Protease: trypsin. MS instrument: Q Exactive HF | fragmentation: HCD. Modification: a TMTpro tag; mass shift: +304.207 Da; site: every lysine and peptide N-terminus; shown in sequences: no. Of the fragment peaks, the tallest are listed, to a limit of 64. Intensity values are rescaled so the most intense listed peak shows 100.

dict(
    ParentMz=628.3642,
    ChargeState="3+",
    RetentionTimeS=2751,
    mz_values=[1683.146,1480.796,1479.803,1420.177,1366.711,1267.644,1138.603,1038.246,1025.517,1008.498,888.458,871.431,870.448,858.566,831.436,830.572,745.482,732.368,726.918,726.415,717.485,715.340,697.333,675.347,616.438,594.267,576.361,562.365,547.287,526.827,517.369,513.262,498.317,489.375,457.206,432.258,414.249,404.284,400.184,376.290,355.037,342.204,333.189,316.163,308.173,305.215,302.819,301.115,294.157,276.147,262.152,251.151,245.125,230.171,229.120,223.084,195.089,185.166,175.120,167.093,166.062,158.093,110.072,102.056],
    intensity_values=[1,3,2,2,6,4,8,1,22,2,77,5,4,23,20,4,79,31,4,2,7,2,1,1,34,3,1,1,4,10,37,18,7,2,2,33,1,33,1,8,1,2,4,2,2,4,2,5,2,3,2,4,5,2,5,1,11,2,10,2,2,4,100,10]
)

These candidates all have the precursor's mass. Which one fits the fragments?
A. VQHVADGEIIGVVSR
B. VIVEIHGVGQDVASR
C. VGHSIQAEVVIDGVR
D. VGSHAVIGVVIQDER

It is B, VIVEIHGVGQDVASR.

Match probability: 99%
Fragment assignments:
| m/z | ion |
|---|---|
| 102.06 | E immonium |
| 110.07 | H immonium |
| 158.09 | y1-NH3 |
| 167.09 | internal HG-CO |
| 175.12 | y1 |
| 195.09 | internal HG |
| 229.12 | internal VE |
| 245.13 | y2-NH3 |
| 251.15 | internal IH |
| 262.15 | y2 |
| 294.16 | internal HGV |
| 301.12 | internal GQD |
| 305.22 | cleaved tag |
| 308.17 | internal IHG |
| 316.16 | y3-NH3 |
| 333.19 | y3 |
| 342.20 | internal IVE |
| 376.29 | a1 |
| 400.18 | internal VGQD |
| 404.28 | b1 |
| 414.25 | y4-H2O |
| 432.26 | y4 |
| 489.38 | a2 |
| 498.32 | b6++ |
| 513.26 | y10++ |
| 517.37 | b2 |
| 526.83 | b7++ |
| 547.29 | y5 |
| 576.36 | b8++ |
| 616.44 | b3 |
| 675.35 | y6 |
| 715.34 | y7-NH3 |
| 717.49 | a4 |
| 726.42 | b11++ |
| 732.37 | y7 |
| 745.48 | b4 |
| 830.57 | a5 |
| 831.44 | y8 |
| 858.57 | b5 |
| 870.45 | y9-H2O |
| 871.43 | y9-NH3 |
| 888.46 | y9 |
| 1008.50 | y10-NH3 |
| 1025.52 | y10 |
| 1138.60 | y11 |
| 1267.64 | y12 |
| 1366.71 | y13 |
| 1479.80 | y14 |
| 1480.80 | y14 13C |